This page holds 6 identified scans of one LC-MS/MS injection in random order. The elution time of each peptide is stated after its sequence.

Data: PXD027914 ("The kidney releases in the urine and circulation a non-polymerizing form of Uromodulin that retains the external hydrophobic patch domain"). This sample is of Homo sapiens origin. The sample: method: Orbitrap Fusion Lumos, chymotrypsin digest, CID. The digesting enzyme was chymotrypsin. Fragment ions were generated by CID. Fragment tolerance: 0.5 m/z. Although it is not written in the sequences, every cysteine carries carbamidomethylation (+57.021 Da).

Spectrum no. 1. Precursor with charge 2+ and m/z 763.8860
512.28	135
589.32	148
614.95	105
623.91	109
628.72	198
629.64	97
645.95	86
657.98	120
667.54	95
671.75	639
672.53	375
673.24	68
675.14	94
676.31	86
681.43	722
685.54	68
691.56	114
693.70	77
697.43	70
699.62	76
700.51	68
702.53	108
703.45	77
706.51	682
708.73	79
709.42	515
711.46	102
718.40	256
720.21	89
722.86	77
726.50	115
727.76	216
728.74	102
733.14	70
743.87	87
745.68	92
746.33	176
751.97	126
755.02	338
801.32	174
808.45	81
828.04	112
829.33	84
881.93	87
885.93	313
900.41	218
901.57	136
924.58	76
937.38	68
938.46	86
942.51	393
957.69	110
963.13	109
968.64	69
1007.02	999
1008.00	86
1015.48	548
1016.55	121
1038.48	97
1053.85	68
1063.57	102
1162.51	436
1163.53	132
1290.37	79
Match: DFRVAPDVDFKAF (prob. 0.99)
Annotation: 512.28 y_4, 726.50 y_6 +VD, 938.46 y_8 +PD, 706.51 y_12++, 589.32 b_5, 801.32 b_7 +PD, 900.41 b_8 +V, 1015.48 b_9 +D, 1162.51 b_10 +F, 645.95 b_11++ +K, 681.43 b_12++ +A, 697.43 y_12-H2O++, 755.02 parent-H2O++, 901.57 b_8 isotope, 1016.55 b_9 isotope, 1163.53 b_10 isotope
tR = 110.4 min

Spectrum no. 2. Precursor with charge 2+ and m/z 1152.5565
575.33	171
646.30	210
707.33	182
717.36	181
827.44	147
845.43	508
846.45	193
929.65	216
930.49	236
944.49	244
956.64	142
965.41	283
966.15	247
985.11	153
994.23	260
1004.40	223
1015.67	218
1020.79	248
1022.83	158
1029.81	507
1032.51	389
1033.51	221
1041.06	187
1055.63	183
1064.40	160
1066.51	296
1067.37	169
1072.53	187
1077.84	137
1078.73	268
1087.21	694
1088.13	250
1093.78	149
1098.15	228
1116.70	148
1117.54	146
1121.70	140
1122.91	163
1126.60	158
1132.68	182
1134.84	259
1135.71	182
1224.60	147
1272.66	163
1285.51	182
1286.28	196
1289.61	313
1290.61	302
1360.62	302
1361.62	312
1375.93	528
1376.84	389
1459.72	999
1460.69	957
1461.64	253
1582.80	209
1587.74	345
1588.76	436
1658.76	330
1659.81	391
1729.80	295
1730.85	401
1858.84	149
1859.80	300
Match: KVEVECSSLQEAVQAAEAGADL (prob. 0.99)
Annotation: 575.33 y_6, 646.30 y_7 +A, 717.36 y_8 +A, 845.43 y_9 +Q, 944.49 y_10 +V, 1272.66 y_13 +QEA, 1032.51 b_9, 1289.61 b_11 +QE, 1360.62 b_12 +A, 1459.72 b_13 +V, 1587.74 b_14 +Q, 1658.76 b_15 +A, 1729.80 b_16 +A, 1858.84 b_17 +E, 1087.21 b_21++, 827.44 y_9-H2O, 846.45 y_9 isotope, 1033.51 b_9 isotope, 1290.61 b_11 isotope, 1361.62 b_12 isotope, 1460.69 b_13 isotope, 1659.81 b_15 isotope
tR = 127.3 min

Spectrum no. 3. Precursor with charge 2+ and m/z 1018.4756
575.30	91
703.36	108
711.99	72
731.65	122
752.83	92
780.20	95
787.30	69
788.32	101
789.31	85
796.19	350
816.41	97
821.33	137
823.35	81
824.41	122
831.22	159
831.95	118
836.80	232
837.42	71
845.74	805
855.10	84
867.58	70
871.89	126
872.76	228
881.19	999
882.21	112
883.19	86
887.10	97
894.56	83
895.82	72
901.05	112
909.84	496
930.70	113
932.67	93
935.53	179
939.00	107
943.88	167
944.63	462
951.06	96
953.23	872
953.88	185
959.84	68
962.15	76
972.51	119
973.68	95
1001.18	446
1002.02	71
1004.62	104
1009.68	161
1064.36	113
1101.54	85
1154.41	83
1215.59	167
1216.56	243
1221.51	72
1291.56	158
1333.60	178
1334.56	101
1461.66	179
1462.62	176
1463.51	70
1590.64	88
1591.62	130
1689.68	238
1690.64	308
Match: CSMEEAINERIQEVAGSL (prob. 0.99)
Annotation: 575.30 y_6, 703.36 y_7 +Q, 816.41 y_8 +I, 972.51 y_9 +R, 1101.54 y_10 +E, 1215.59 y_11 +N, 821.33 b_7, 1064.36 b_9 +NE, 1333.60 b_11 +RI, 1461.66 b_12 +Q, 1590.64 b_13 +E, 796.19 b_13++, 1689.68 b_14 +V, 845.74 b_14++, 881.19 b_15++ +A, 909.84 b_16++ +G, 953.23 b_17++ +S, 1009.68 parent-H2O++, 1334.56 b_11 isotope, 1462.62 b_12 isotope, 1690.64 b_14 isotope
tR = 149.0 min

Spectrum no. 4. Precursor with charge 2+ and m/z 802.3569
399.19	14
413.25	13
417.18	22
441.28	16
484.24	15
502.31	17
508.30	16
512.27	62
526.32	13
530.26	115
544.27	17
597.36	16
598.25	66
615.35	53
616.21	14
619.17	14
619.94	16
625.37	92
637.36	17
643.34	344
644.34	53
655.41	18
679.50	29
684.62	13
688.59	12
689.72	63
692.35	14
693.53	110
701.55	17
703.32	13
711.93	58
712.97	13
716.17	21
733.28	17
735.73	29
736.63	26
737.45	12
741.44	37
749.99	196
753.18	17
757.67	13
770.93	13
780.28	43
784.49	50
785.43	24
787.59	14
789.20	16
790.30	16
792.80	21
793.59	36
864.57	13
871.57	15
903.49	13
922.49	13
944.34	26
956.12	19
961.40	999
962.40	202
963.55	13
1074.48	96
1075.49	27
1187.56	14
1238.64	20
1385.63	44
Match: SDVDLIPMNDHNAY (prob. 0.99)
Annotation: 961.40 y_8, 1074.48 y_9 +I, 417.18 b_4, 530.26 b_5 +L, 643.34 b_6 +I, 711.93 b_13++, 716.17 y_6-NH3, 944.34 y_8-NH3, 749.99 y_13-H2O++, 512.27 b_5-H2O, 625.37 b_6-H2O, 615.35 a_6, 793.59 parent-H2O++, 644.34 b_6 isotope, 962.40 y_8 isotope, 1075.49 y_9 isotope
tR = 79.5 min

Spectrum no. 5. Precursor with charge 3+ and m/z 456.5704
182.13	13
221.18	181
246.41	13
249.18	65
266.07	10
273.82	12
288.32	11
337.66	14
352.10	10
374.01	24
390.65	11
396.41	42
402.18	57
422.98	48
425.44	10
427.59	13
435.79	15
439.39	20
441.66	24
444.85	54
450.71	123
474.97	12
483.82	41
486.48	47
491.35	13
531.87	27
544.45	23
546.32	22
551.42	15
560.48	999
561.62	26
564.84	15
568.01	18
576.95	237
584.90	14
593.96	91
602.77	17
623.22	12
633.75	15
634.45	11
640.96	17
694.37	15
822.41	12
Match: SKADYEKHKVY (prob. 0.99)
Annotation: 546.32 y_4, 483.82 y_7++ +YEK, 576.95 y_9++ +AD, 544.45 b_9++, 593.96 b_10++ +V, 396.41 b_10+++, 450.71 parent-H2O+++
tR = 16.9 min

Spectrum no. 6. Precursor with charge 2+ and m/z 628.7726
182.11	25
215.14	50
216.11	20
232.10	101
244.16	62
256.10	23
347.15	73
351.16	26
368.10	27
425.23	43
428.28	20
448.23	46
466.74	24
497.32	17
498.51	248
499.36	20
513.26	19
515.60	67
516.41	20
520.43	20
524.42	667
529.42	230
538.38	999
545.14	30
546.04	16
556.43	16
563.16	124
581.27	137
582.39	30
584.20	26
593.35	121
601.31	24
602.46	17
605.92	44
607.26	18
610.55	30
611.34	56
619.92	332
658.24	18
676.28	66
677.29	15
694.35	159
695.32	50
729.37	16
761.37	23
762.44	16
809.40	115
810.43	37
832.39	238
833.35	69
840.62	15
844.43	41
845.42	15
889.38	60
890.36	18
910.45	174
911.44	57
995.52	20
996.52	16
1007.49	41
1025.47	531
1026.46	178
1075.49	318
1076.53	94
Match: ACDTDLRGWY (prob. 0.99)
Annotation: 182.11 y_1 +Y, 368.10 y_2 +W, 425.23 y_3 +G, 581.27 y_4 +R, 694.35 y_5 +L, 809.40 y_6 +D, 910.45 y_7 +T, 1025.47 y_8 +D, 593.35 y_9++ +C, 232.10 b_2 +AC, 347.15 b_3 +D, 448.23 b_4 +T, 563.16 b_5 +D, 676.28 b_6 +L, 832.39 b_7 +R, 889.38 b_8 +G, 1075.49 b_9 +W, 538.38 b_9++, 351.16 y_2-NH3, 1007.49 y_8-H2O, 545.14 b_5-H2O, 658.24 b_6-H2O, 529.42 b_9-H2O++, 619.92 parent-H2O++, 582.39 y_4 isotope, 695.32 y_5 isotope, 810.43 y_6 isotope, 833.35 b_7 isotope, 890.36 b_8 isotope, 911.44 y_7 isotope, 1026.46 y_8 isotope, 1076.53 b_9 isotope
tR = 63.0 min